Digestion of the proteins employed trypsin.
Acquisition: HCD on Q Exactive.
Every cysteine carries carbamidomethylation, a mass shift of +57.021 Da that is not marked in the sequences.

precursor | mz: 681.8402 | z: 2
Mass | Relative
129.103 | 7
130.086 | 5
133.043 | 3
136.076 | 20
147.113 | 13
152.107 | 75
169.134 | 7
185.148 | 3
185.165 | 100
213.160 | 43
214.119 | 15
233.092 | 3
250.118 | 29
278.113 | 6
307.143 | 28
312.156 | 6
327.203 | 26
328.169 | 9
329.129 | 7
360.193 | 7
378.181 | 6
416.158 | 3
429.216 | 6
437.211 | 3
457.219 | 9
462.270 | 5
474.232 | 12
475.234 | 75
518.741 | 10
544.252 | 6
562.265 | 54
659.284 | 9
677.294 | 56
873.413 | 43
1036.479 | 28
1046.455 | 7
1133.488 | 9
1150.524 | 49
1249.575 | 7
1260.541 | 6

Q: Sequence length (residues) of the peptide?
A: Number of residues: 11.

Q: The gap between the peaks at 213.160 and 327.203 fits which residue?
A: A residue mass of 114.043, that of asparagine (N), matches the observed gap of 114.043.

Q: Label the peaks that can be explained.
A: 129.103 y1-H2O; 130.086 y1-NH3; 133.043 immonium C(cam); 136.076 immonium Y; 147.113 y1; 185.165 a2; 213.160 b2; 214.119 VN internal; 250.118 NY-CO internal; 278.113 NY internal; 307.143 y2; 312.156 K[Crotonyl]D internal; 327.203 b3; 329.129 PAC internal; 360.193 YK[Crotonyl] internal; 378.181 y3; 416.158 SPAC internal; 437.211 y7 2+; 474.232 NYK[Crotonyl] internal; 475.234 y4; 518.741 y8 2+; 544.252 y5-H2O; 562.265 y5; 659.284 y6-H2O; 677.294 y6; 873.413 y7; 1036.479 y8; 1133.488 y9-NH3; 1150.524 y9

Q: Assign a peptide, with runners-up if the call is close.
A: {"IVNYK[Crotonyl]DSPACK": 0.99}

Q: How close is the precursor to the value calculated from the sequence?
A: Expected m/z 681.8397; deviation +0.7 ppm.

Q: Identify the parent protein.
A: Glucose-1-phosphatase (agp, P19926), residues 187 to 197.

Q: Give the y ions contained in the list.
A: y1, y2, y3, y4, y5, y6, y7, y8 and y9.